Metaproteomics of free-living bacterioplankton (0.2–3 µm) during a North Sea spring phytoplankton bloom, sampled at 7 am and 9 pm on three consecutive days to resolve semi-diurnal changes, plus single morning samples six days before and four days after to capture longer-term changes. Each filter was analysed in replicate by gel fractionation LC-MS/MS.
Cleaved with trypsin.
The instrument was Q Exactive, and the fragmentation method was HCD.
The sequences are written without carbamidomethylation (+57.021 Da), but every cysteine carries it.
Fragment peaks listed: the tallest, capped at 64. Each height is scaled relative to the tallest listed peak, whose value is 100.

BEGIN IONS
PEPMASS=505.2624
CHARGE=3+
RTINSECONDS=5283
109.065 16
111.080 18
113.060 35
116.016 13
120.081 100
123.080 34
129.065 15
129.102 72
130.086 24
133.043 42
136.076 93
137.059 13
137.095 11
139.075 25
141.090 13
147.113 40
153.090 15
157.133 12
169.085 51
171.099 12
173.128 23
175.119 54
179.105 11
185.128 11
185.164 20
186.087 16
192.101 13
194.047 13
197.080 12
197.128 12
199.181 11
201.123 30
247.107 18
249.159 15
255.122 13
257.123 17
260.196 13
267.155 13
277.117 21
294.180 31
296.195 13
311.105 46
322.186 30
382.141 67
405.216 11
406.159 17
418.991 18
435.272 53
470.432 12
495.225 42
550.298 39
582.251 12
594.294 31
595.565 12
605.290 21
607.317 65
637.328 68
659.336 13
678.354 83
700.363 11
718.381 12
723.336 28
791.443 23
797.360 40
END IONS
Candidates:
* M(+15.99)YAIVEIAGQQFK [almost certain]
Chemical formula: C69H108N16O20S
Error: +0.5 ppm
Intensity explained: 50%
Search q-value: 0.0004
Neutral mass: 1512.765 Da
Fragment annotation: 147.113 -> y1+; 294.180 -> y2+; 550.298 -> y4+; 607.317 -> y5+; 678.354 -> y6+; 791.443 -> y7+; 311.105 -> b2+; 382.141 -> b3+; 495.225 -> b4+; 594.294 -> b5+; 723.336 -> b6+; 129.102 -> y1-H2O+; 130.086 -> y1-NH3+; 405.216 -> y3-NH3+; 247.107 -> b2-CH4SO+; 659.336 -> b6-CH4SO+; 129.065 -> int(AG); 157.133 -> int(AI-CO); 185.128 -> int(AI); 186.087 -> int(GQ); 257.123 -> int(QQ); 120.081 -> F immonium; 136.076 -> Y immonium